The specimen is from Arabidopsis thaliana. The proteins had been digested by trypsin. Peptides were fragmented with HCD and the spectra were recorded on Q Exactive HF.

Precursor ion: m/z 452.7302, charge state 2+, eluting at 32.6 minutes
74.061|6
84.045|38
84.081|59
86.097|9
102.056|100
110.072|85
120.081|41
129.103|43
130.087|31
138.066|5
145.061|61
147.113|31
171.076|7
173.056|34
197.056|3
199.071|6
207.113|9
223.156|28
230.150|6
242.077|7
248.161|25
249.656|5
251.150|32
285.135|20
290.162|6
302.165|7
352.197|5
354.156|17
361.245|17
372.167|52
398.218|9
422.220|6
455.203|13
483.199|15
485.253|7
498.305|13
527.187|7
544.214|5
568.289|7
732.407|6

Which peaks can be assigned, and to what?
{"74.061": "imm T", "84.045": "imm E-H2O", "84.081": "imm K-NH3", "86.097": "imm L/I", "102.056": "imm E", "110.072": "imm H", "120.081": "imm F", "129.103": "y1-H2O", "130.087": "y1-NH3", "145.061": "a1", "147.113": "y1", "173.056": "b1", "223.156": "internal HI-CO", "230.150": "y2-H2O", "242.077": "b2-H2O", "248.161": "y2", "249.656": "y4^2+", "251.150": "internal HI", "285.135": "internal FH", "352.197": "internal HIT", "354.156": "internal SFH-H2O", "361.245": "y3", "372.167": "internal SFH", "398.218": "internal FHI", "485.253": "internal SFHI", "498.305": "y4", "544.214": "b4", "732.407": "y6"}

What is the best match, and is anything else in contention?
(+43.01)-ESFHITK, 0.85; else anything else, 0.15

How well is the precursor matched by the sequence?
theoretical_mz=452.7298; error=+0.9 ppm.

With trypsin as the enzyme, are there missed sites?
Zero.